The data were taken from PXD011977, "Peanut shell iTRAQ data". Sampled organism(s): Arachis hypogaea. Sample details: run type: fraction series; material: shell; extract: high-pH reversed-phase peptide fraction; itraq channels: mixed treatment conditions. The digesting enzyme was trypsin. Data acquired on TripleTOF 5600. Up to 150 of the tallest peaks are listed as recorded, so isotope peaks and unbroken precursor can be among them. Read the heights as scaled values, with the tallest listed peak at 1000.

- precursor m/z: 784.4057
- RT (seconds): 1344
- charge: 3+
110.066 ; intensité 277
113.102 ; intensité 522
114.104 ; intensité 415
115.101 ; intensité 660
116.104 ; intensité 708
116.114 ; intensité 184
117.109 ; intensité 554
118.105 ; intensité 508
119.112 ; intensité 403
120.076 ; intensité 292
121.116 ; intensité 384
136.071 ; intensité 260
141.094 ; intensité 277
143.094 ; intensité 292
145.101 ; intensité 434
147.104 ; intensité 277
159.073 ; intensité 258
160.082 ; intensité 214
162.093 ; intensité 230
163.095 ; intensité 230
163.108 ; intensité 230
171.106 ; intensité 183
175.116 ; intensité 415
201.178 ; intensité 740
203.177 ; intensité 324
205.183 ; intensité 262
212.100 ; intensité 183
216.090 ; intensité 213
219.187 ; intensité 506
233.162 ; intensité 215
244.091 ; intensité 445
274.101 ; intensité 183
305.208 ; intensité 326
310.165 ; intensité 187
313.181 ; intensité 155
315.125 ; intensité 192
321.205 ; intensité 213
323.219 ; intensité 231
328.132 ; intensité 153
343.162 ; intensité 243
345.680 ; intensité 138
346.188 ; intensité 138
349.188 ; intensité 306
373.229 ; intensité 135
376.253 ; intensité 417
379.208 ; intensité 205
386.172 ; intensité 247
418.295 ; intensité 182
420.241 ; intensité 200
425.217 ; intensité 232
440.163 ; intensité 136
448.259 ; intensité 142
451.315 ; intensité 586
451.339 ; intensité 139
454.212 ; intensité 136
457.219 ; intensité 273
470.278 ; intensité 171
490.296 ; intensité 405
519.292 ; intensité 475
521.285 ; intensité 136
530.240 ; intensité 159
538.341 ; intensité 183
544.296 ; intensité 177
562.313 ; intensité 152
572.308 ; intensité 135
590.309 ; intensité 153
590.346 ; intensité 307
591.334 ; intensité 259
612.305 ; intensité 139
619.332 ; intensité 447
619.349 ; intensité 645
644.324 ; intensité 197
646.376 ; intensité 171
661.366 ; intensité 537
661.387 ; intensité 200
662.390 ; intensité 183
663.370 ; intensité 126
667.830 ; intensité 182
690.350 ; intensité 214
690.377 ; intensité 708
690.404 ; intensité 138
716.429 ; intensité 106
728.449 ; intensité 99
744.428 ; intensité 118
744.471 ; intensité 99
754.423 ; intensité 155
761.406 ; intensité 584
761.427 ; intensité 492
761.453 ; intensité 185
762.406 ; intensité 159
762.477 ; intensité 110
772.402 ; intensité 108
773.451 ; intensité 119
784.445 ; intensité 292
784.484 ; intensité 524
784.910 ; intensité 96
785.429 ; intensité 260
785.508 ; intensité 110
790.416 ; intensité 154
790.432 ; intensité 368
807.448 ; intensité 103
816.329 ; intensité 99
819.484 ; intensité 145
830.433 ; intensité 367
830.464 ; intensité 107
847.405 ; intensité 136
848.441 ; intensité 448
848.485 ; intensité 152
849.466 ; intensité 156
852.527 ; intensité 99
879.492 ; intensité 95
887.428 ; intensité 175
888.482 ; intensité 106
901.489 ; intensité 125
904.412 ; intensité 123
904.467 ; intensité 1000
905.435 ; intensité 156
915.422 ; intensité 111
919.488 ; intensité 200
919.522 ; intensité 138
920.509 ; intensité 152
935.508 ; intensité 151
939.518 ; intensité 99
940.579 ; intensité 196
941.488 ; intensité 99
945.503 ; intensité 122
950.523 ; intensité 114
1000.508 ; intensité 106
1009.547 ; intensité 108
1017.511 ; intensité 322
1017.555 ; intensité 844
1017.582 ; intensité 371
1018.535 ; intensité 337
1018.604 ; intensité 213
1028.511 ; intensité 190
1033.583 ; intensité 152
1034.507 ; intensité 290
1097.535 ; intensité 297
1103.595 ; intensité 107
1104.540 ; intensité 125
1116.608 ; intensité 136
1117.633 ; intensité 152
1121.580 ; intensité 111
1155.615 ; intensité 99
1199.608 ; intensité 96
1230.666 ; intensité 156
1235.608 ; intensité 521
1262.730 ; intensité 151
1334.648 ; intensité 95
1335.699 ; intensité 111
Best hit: (itraq8)-ANEAASADSNVINEAAAVSSR [99%]
Modified residues: an iTRAQ 8-plex tag on the N-terminus | Mass error: +12.1 ppm | Matched intensity: 39% | Cleavages seen: 18 of 20 | Residues whose order the peaks leave open: none
Labelled peaks:
| m/z | ion |
|---|---|
| 113.102 | reporter |
| 114.104 | reporter |
| 115.101 | reporter |
| 116.104 | reporter |
| 116.114 | reporter |
| 117.109 | reporter |
| 118.105 | reporter |
| 119.112 | reporter |
| 121.116 | reporter |
| 175.116 | y_1 |
| 343.162 | internal EAAA |
| 349.188 | y_3 |
| 376.253 | b_1 |
| 386.172 | internal NEAA |
| 448.259 | y_4 |
| 490.296 | b_2 |
| 519.292 | y_5 |
| 572.308 | y_6-18 |
| 591.334 | a_3 |
| 619.332 | b_3 |
| 644.324 | y_7-17 |
| 661.366 | y_7 |
| 690.377 | b_4 |
| 761.406 | b_5 |
| 762.406 | b_5 isotope |
| 772.402 | y_8-18 |
| 790.416 | y_8 |
| 830.433 | b_6-18 |
| 848.441 | b_6 |
| 887.428 | y_9-17 |
| 901.489 | b_7-18 |
| 904.467 | y_9 |
| 919.488 | b_7 |
| 1000.508 | y_10-17 |
| 1017.555 | y_10 |
| 1034.507 | b_8 |
| 1116.608 | y_11 |
| 1230.666 | y_12 |
| 1235.608 | b_10 |
| 1334.648 | b_11 |